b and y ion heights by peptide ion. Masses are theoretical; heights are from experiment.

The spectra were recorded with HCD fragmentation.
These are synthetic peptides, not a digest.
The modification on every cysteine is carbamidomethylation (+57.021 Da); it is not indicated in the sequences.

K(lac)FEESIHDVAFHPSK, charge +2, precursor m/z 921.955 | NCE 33
147.11 27 y1
234.14 19 y2
331.20 100 y3
348.19 15 b2
477.23 16 b3
1037.52 28 y9
1058.48 27 b8
1157.55 19 b9
1375.65 23 b11
1512.71 22 b12

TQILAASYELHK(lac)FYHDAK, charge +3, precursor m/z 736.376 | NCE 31
147.11 11 y1
167.09 1 y3²⁺
218.15 16 y2
230.11 100 b2
333.18 7 y3
343.20 24 b3
456.28 1 b4
470.24 6 y4
527.32 2 b5
559.27 1 y8²⁺
614.32 2 b11²⁺
615.82 3 y9²⁺
633.30 7 y5
680.34 3 y10²⁺
761.87 3 y11²⁺
780.37 8 y6
805.39 6 y12²⁺
840.90 11 y13²⁺
876.42 15 y14²⁺
932.97 16 y15²⁺
937.98 2 b15²⁺
980.48 10 y7
989.51 19 y16²⁺
1053.54 1 y17²⁺
1117.54 8 y8
1230.63 3 y9
1359.67 2 y10
1522.73 1 y11
1609.76 3 y12
1680.80 1 y13
1751.84 1 y14

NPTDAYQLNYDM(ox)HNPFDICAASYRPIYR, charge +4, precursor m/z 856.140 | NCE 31
175.12 100 y1
212.10 57 b2
313.15 5 b3
338.18 3 y2
428.18 13 b4
451.27 1 y3
477.76 3 y7²⁺
499.21 21 b5
513.28 8 y8²⁺
548.32 21 y4
548.80 4 y9²⁺
662.28 4 b6
790.33 4 b13²⁺
790.34 4 b7
816.40 2 y13²⁺
840.38 2 y20³⁺
903.42 14 b8
954.52 1 y7
1017.46 6 b9
1442.59 2 b12

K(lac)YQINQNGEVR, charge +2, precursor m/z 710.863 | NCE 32
175.12 92 y1
274.19 19 y2
364.19 60 b2
403.23 6 y3
408.70 3 y7²⁺
460.25 21 y4
492.25 65 b3
529.27 17 y9²⁺
574.29 16 y5
605.33 3 b4
623.81 6 b10²⁺
702.35 33 y6
816.40 99 y7
847.43 4 b6
929.48 76 y8
1018.50 1 b8
1057.54 100 y9
1220.60 26 y10
1246.61 1 b10

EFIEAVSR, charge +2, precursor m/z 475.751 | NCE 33
175.12 62 y1
262.15 2 y2
277.12 5 b2
361.22 3 y3
411.23 4 y7²⁺
432.26 9 y4
561.30 100 y5
674.38 8 y6
821.45 4 y7

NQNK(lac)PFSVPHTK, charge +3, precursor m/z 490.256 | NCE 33
147.11 41 y1
241.64 7 y4²⁺
243.11 19 b2
248.16 10 y2
279.14 4 b4²⁺
357.15 10 b3
385.22 14 y3
456.75 9 y8²⁺
482.27 100 y4
557.27 58 b4
581.34 7 y5
654.32 6 b5
668.37 32 y6
815.44 14 y7
912.49 23 y8

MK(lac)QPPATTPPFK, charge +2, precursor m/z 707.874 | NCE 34
147.11 16 y1
294.18 3 y2
332.16 55 b2
391.23 8 y3
429.74 5 y8²⁺
460.22 22 b3
478.27 11 y9²⁺
488.29 75 y4
589.33 7 y5
690.38 5 y6
761.42 4 y7
858.47 20 y8
955.52 100 y9
1083.58 6 y10
1283.70 2 y11

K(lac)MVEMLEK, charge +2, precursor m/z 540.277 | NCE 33
147.11 45 y1
276.16 64 y2
389.24 87 y3
431.23 63 b3
520.28 100 y4
560.27 21 b4

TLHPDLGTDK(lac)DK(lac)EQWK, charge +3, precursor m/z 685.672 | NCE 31
147.11 74 y1
215.14 7 b2
282.64 2 b5²⁺
295.65 1 y4²⁺
333.19 79 y2
339.18 2 b6²⁺
352.20 81 b3
367.70 2 b7²⁺
395.71 16 y5²⁺
418.22 2 b8²⁺
449.25 2 b4
453.22 5 y6²⁺
461.25 30 y3
475.73 1 b9²⁺
553.28 20 y7²⁺
564.28 15 b5
575.79 3 b10²⁺
590.29 50 y4
610.79 4 y8²⁺
633.30 5 b11²⁺
661.32 3 y9²⁺
677.36 29 b6
733.36 4 b12²⁺
734.38 23 b7
746.37 2 y11²⁺
790.41 53 y5
797.88 3 b13²⁺
803.88 1 y12²⁺
835.43 12 b8
852.41 5 y13²⁺
861.91 2 b14²⁺
905.44 100 y6
920.94 1 y14²⁺
950.46 27 b9
954.95 1 b15²⁺
977.48 1 y15²⁺
1105.55 19 y7
1150.57 11 b10
1220.58 6 y8
1265.60 14 b11
1321.63 2 y9
1378.65 2 y10
1491.73 1 y11
1594.76 2 b13
1722.82 1 b14